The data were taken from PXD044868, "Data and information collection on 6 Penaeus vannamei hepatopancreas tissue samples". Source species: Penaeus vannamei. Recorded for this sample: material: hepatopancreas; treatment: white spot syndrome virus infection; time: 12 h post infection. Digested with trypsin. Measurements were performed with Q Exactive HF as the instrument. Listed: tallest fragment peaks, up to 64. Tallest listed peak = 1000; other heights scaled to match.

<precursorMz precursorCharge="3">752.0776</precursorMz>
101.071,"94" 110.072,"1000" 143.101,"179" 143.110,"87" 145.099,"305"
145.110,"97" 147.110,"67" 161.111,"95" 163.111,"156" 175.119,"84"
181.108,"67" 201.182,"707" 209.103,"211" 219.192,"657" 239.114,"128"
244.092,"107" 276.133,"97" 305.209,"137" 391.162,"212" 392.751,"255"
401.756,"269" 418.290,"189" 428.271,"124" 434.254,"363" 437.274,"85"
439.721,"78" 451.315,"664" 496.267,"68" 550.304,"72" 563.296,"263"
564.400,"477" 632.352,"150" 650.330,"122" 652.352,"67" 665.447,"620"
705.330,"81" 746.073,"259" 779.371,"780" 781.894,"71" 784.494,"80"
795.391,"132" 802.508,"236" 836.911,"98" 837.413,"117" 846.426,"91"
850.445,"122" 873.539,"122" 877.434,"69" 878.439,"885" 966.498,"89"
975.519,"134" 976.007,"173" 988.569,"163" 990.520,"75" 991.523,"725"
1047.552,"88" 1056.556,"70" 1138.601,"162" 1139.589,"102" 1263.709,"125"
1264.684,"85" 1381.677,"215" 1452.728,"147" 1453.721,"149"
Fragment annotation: 110.07: H immonium; 878.44: b5+; 779.37: b4+; 991.52: b6+; 451.32: y1+; 665.45: y3+; 564.40: y2+; 434.25: b1+; 401.76: y4++; 563.30: b2+; 746.07: parent-H2O+++; 392.75: y4-H2O++; 802.51: y4+; 1381.68: b9+; 391.16: int FQD; 209.10: int AH; 988.57: y6+; 1138.60: b7+; 632.35: y8++; 1453.72: b10+ iso1; 1452.73: b10+; 795.39: b11++; 239.11: int HT; 1263.71: y8+; 428.27: y5-H2O++; 850.45: a5+; 873.54: y5+; 650.33: b3+; 837.41: b12-H2O++ iso1; 244.09: int QD; 836.91: b12-H2O++; 276.13: int FQ; 101.07: Q immonium; 437.27: y5++; 784.49: y4-H2O+; 550.30: y7-NH3++; 181.11: int AH-CO
First choice: (itraq8)-EESEVIFQDAHTLK(itraq8)
Match confidence: 0.99
Modified residues: an iTRAQ 8-plex tag on the N-terminus and an iTRAQ 8-plex tag on K14; Calculated monoisotopic mass: 2253.2102 Da; Bond coverage: 13 of 13; From protein: Copper homeostasis protein cutC homolog (C7M84_019363, A0A423SEY3); Precursor neutral mass: 2253.211 Da; Order not shown by the fragments: none